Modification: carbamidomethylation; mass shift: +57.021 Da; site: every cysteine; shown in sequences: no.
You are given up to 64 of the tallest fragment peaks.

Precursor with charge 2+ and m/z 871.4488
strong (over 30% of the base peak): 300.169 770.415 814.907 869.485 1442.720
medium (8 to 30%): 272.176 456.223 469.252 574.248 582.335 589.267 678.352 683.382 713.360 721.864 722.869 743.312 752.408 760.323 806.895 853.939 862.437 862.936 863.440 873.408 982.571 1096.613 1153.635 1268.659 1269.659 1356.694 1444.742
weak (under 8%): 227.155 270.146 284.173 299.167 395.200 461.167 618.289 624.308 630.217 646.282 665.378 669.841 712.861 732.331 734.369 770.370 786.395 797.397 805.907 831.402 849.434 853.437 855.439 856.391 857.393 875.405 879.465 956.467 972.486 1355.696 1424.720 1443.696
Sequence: IWSSDGNLVSTLGQHK
Estimated confidence: 0.99
Other candidates: none found
PTMs: none
Precursor mass error: +2.0 ppm
Share of listed intensity explained: 81%
Backbone bonds with an ion: 13 of 15
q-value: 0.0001
What each peak is: 272.176 (a2); 284.173 (y2); 300.169 (b2); 395.200 (y3-NH3); 456.223 (b4-H2O); 469.252 (y4); 582.335 (y5); 589.267 (b5); 618.289 (a6); 646.282 (b6); 665.378 (y6-H2O); 669.841 (y13-NH3++); 678.352 (y13++); 683.382 (y6); 712.861 (y14-H2O++); 713.360 (y14-NH3++); 721.864 (y14++); 732.331 (a7); 743.312 (b7-NH3); 752.408 (y7-H2O); 760.323 (b7); 770.415 (y7); 805.907 (y15-H2O++); 814.907 (y15++); 856.391 (b8-NH3); 857.393 (b8-NH3 iso1); 862.437 (precursor-H2O++); 862.936 (precursor-NH3++); 863.440 (precursor-NH3++ iso1); 869.485 (y8); 873.408 (b8); 972.486 (b9); 982.571 (y9); 1096.613 (y10); 1153.635 (y11); 1268.659 (y12); 1269.659 (y12 iso1); 1355.696 (y13); 1424.720 (y14-H2O); 1442.720 (y14)

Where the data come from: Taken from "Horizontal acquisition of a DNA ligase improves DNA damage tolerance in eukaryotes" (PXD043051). Taxonomy: Adineta vaga. The sample: material: whole animal soluble protein extract. The digest was prepared with trypsin. The measurements were made on timsTOF Pro.